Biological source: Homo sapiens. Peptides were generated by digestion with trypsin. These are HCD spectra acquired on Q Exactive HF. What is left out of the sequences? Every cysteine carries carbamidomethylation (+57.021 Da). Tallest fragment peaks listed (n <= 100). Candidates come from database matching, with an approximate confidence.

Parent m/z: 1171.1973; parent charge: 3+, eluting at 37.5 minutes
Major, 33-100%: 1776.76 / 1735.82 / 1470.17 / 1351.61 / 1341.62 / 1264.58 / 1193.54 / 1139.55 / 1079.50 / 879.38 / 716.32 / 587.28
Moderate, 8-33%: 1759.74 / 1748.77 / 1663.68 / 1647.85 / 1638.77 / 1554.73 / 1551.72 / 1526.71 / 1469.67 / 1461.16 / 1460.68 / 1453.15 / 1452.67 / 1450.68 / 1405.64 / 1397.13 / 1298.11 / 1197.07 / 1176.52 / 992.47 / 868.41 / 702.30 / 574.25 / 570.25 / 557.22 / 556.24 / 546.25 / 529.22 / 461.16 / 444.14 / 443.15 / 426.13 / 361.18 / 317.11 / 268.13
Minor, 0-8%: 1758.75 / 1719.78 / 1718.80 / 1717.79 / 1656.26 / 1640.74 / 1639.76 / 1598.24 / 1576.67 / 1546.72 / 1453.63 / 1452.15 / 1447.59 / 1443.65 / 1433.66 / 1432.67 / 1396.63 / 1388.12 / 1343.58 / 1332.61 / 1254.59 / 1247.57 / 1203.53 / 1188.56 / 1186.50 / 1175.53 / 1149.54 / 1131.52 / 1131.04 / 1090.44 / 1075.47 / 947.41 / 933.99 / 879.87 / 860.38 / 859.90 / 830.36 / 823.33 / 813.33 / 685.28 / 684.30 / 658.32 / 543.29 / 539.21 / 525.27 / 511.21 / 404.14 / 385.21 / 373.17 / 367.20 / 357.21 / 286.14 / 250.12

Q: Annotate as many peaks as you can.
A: {"y3 +GER": 361.18, "y5 +PE": 587.28, "y6 +E": 716.32, "y7 +Y": 879.38, "y8 +L": 992.47, "y9 +S": 1079.50, "y10 +N": 1193.54, "y11 +A": 1264.58, "y12 +S": 1351.61, "y13 +V": 1450.68, "y14 +T": 1551.72, "y15 +S": 1638.77, "y16 +P": 1735.82, "y16++": 868.41, "y21++": 1139.55, "y22++ +D": 1197.07, "y23++ +D": 1254.59, "y24++ +S": 1298.11, "y25++ +S": 1341.62, "y26++ +Q": 1405.64, "y27++ +Q": 1469.67, "y29++ +GI": 1554.73, "y30++ +S": 1598.24, "b3 +SND": 317.11, "b4 +S": 404.14, "b5 +G": 461.16, "b6 +I": 574.25, "b7 +Q": 702.30, "b8 +Q": 830.36, "b14": 1447.59, "b16 +ES": 1663.68, "b17 +L": 1776.76, "y5-NH3": 570.25, "y10-H2O": 1175.53, "y10-NH3": 1176.52, "y13-H2O": 1432.67, "y13-NH3": 1433.66, "y16-H2O": 1717.79, "y16-NH3": 1718.80, "y16-NH3++": 859.90, "y21-NH3++": 1131.04, "y22-NH3++": 1188.56, "y25-H2O++": 1332.61, "y26-H2O++": 1396.63, "y26-NH3++": 1397.13, "y27-H2O++": 1460.68, "y27-NH3++": 1461.16, "b5-H2O": 443.15, "b5-NH3": 444.14, "b6-H2O": 556.24, "b6-NH3": 557.22, "b7-H2O": 684.30, "b7-NH3": 685.28, "b8-NH3": 813.33, "b17-H2O": 1758.75, "b17-NH3": 1759.74, "b17-H2O++": 879.87, "a6": 546.25, "a17": 1748.77, "int. PST-H2O": 268.13, "int. PST": 286.14, "int. DSGI": 373.17, "int. SLPS": 385.21, "y27++ iso1": 1470.17}

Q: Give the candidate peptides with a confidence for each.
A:
1. SNDSGIQQSSDDGRESLPSTVSANSLYEPEGER (99%)

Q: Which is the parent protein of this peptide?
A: Arf-GAP with coiled-coil, ANK repeat and PH domain-containing protein 2 (ACAP2, Q15057), residues 560 to 592.